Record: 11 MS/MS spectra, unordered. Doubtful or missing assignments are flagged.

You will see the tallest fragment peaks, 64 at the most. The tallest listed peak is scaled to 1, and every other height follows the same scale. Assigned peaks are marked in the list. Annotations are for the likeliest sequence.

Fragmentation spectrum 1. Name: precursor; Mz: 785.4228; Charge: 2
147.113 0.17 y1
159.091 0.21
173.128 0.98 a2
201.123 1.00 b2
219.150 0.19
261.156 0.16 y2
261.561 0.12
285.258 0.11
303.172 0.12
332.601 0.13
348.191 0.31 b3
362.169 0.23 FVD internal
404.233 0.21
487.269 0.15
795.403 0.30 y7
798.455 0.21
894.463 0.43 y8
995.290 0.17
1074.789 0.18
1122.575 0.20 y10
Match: SIFVDLVTNYGVNK at M+1
Confidence in the match: near certain, 99%

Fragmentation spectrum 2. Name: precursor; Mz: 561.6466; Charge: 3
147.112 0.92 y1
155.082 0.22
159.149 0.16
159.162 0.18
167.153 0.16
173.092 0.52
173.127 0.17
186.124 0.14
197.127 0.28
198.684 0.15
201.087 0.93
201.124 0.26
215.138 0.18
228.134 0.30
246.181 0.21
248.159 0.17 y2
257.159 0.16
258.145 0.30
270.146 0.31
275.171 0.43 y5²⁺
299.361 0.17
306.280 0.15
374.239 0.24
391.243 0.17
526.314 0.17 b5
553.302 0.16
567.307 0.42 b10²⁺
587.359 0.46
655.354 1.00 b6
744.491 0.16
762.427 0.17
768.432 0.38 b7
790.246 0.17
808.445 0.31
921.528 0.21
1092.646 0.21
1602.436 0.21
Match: RAALNELIDHITSTK at M+1
Confidence in the match: very likely, 85%
Other contenders: anything else - long shot, 15%

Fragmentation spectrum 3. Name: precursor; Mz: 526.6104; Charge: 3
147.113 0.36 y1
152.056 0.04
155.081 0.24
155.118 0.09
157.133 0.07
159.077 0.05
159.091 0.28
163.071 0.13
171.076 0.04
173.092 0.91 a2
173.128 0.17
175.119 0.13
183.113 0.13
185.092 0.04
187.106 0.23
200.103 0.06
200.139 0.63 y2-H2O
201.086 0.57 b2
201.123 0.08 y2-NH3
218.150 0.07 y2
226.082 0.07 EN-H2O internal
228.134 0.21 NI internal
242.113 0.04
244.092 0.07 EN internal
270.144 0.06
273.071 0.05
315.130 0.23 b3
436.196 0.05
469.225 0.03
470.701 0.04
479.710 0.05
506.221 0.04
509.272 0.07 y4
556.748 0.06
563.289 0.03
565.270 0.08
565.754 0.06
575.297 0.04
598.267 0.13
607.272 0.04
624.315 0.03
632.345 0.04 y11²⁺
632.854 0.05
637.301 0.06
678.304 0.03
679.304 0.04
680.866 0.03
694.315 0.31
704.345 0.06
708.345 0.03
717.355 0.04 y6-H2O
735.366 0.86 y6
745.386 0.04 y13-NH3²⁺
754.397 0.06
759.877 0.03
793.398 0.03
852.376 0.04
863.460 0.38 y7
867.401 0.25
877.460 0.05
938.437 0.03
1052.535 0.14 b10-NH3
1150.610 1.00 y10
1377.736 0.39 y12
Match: AENISTVKPEQYAK
Confidence in the match: near certain, 99%

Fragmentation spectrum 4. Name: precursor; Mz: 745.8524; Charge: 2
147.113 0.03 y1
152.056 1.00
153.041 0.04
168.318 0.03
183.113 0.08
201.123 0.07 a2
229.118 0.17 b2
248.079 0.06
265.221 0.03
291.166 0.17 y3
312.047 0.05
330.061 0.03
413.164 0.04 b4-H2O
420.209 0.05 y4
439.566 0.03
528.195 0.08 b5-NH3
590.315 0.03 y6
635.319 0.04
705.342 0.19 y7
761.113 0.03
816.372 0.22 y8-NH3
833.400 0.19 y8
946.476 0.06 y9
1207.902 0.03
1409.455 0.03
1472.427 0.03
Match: LDSDNIQN(deam)GLESGK
Confidence in the match: near certain, 99%

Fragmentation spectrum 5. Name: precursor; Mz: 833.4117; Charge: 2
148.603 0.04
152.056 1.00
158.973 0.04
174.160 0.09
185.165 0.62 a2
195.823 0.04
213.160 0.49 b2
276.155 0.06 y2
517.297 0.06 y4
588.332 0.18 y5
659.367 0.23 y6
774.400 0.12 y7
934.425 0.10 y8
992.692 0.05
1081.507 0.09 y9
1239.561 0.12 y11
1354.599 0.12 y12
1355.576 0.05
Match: VLVDGTFC(cam)N(deam)AALQEK
Confidence in the match: near certain, 99%

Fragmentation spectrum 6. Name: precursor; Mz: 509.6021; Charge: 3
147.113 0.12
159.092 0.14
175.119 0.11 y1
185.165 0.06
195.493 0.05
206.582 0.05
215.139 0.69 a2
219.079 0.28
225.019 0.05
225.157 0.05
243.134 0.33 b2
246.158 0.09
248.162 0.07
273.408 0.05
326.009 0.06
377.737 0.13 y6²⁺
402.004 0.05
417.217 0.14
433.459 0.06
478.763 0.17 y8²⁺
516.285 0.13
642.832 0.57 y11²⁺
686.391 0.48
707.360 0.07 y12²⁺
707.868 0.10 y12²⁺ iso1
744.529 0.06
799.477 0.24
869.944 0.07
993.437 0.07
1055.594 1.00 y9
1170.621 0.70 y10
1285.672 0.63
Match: LENN(deam)VSDVLNRPR
Confidence in the match: likely, 80%
Other contenders: LEN(deam)NVSDVLNRPR - long shot, 20%

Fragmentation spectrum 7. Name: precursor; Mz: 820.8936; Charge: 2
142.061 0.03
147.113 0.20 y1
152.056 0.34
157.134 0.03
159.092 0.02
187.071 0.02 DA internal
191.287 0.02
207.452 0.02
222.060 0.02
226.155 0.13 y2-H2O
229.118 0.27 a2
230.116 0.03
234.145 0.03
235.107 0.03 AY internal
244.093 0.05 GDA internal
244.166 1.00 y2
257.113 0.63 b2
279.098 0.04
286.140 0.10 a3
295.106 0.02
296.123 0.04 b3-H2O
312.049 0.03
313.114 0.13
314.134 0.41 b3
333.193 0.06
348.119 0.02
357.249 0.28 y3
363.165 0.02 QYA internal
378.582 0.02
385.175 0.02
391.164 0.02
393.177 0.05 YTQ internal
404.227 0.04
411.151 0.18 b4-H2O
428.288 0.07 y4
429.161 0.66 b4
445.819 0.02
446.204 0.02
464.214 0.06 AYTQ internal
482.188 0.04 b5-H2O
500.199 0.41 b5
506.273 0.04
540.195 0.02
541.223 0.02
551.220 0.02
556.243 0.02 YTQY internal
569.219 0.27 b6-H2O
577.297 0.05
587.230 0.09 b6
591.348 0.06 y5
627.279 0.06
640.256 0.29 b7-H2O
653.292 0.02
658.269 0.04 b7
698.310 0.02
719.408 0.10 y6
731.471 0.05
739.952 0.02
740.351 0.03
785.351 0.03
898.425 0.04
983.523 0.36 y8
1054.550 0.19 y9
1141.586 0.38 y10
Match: (fo)-DIGDASAYTQYALPK
Confidence in the match: very likely, 90%

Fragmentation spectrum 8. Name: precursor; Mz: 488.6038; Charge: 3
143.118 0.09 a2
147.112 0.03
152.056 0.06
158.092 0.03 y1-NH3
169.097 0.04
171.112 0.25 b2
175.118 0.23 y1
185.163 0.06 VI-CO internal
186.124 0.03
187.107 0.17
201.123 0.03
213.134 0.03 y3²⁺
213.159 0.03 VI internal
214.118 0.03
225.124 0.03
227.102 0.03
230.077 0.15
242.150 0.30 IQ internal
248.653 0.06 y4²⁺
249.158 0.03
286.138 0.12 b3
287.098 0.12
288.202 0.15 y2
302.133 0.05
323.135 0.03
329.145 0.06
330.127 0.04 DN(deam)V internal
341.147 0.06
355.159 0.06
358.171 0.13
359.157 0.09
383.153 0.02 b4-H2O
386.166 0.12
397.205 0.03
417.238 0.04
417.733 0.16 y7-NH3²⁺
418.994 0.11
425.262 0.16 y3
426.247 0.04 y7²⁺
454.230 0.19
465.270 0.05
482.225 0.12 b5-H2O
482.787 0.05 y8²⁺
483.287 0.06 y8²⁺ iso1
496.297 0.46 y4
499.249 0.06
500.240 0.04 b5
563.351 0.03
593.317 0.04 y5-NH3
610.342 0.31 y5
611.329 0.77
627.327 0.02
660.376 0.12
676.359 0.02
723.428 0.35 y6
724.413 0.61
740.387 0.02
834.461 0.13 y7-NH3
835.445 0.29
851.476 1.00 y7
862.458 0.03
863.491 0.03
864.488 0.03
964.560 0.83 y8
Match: LGDN(deam)VIQINAHLR
Confidence in the match: very likely, 90%

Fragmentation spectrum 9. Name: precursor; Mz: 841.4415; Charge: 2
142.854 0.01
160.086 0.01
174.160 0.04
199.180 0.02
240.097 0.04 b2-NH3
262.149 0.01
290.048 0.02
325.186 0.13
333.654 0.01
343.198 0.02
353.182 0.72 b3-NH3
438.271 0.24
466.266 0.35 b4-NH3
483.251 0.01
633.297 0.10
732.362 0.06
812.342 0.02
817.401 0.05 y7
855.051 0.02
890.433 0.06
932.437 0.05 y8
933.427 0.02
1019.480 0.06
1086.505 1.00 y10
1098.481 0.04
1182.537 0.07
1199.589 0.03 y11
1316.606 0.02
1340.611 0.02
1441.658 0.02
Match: QQLIIPGN(deam)NAEEVQK
Confidence in the match: likely, 65%
Other contenders: QQLIIPGNNAEEVQ(deam)K - long shot, 5%; anything else - long shot, 30%

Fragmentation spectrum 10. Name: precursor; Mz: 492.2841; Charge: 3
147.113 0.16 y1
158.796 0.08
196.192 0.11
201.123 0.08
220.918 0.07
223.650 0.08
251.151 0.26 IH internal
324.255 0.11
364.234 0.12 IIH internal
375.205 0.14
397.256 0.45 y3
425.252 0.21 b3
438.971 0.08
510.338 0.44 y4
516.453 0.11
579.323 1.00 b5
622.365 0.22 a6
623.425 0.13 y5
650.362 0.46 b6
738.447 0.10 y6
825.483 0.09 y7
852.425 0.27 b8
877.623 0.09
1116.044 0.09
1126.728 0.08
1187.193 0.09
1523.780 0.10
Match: (+26)-ERLPGASDIIHIK
Confidence in the match: very likely, 85%
Other contenders: anything else - long shot, 15%

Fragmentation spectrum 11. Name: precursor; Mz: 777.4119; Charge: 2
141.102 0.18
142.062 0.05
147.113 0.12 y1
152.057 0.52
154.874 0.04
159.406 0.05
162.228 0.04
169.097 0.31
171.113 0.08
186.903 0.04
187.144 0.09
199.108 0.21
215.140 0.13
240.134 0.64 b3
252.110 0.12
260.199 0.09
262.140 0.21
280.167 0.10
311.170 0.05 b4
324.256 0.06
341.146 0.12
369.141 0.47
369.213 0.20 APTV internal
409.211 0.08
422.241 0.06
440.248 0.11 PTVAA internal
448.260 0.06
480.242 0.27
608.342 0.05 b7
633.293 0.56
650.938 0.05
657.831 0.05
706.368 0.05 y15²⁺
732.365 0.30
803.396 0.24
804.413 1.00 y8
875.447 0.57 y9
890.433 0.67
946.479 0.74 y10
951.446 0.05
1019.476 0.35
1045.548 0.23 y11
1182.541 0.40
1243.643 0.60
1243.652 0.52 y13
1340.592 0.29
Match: AAPAPTVAAPAS(fo)SSVTK
Confidence in the match: long shot, 25%
Other contenders: AAPAPTVAAPASS(fo)SVTK - long shot, 25%; AAPAPTVAAPASSS(fo)VTK - long shot, 25%; AAPAPTVAAPASSSVT(fo)K - long shot, 10%

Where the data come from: Derived from Caenorhabditis elegans. RNA pulldown study to find proteins that read 5-methylcytosine (m5C) and its oxidised derivatives (hm5C, hm5Cm, f5C) in C. elegans. Biotinylated RNA baits carrying modified cytosines in single-strand, double-strand and loop contexts were incubated with whole-worm lysates from gravid adults, with beads-only and unmodified-C baits as controls, in biological triplicate. Enzymatic digestion was performed using trypsin. Instrument | Q Exactive. Note that fragments of known charge are reported as if singly charged.